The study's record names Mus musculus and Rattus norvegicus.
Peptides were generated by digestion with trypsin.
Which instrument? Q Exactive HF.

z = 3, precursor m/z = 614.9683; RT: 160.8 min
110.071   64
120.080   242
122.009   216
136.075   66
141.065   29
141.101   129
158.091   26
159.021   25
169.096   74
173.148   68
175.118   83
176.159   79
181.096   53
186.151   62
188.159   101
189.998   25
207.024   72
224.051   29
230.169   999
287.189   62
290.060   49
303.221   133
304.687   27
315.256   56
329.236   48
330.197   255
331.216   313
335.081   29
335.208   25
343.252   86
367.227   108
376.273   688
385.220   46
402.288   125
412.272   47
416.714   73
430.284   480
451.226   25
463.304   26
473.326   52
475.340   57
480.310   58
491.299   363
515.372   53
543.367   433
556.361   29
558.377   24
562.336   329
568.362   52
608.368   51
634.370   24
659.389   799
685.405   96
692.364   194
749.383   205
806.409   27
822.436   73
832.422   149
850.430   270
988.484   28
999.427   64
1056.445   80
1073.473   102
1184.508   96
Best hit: (tmt)-TVLC(mmts)GTC(mmts)GQPADK(tmt)
Conf.: secure
Competing matches: -
PTMs: a TMT 6/10/11-plex tag on the N-terminus, methylthio (MMTS) blocking on C4, methylthio (MMTS) blocking on C7 and a TMT 6/10/11-plex tag on K13 | Calculated mass: 1841.8914 Da | Cleavages seen: 12 of 12 | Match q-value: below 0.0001 | Observed mass: 1841.883 Da | Stretches of unproven order: none
Peak labels:
110.071   64 [unassigned]
120.080   242 [unassigned]
122.009   216 [unassigned]
136.075   66 [unassigned]
141.065   29 [unassigned]
141.101   129 [internal PA-CO]
158.091   26 [unassigned]
159.021   25 [unassigned]
169.096   74 [internal PA]
173.148   68 [unassigned]
175.118   83 [unassigned]
176.159   79 [unassigned]
181.096   53 [unassigned]
186.151   62 [unassigned]
188.159   101 [unassigned]
189.998   25 [unassigned]
207.024   72 [internal C(mmts)G]
224.051   29 [unassigned]
230.169   999 [whole tag]
287.189   62 [unassigned]
290.060   49 [unassigned]
303.221   133 [a1]
304.687   27 [unassigned]
315.256   56 [unassigned]
329.236   48 [unassigned]
330.197   255 [y4++]
331.216   313 [b1]
335.081   29 [internal C(mmts)GQ]
335.208   25 [unassigned]
343.252   86 [unassigned]
367.227   108 [unassigned]
376.273   688 [y1]
385.220   46 [y5-H2O++]
402.288   125 [a2]
412.272   47 [b2-H2O]
416.714   73 [unassigned]
430.284   480 [b2]
451.226   25 [unassigned]
463.304   26 [unassigned]
473.326   52 [unassigned]
475.340   57 [unassigned]
480.310   58 [unassigned]
491.299   363 [y2]
515.372   53 [a3]
543.367   433 [b3]
556.361   29 [unassigned]
558.377   24 [unassigned]
562.336   329 [y3]
568.362   52 [unassigned]
608.368   51 [unassigned]
634.370   24 [unassigned]
659.389   799 [y4]
685.405   96 [unassigned]
692.364   194 [b4]
749.383   205 [b5]
806.409   27 [unassigned]
822.436   73 [a6]
832.422   149 [b6-H2O]
850.430   270 [b6]
988.484   28 [unassigned]
999.427   64 [b7]
1056.445   80 [b8]
1073.473   102 [unassigned]
1184.508   96 [b9]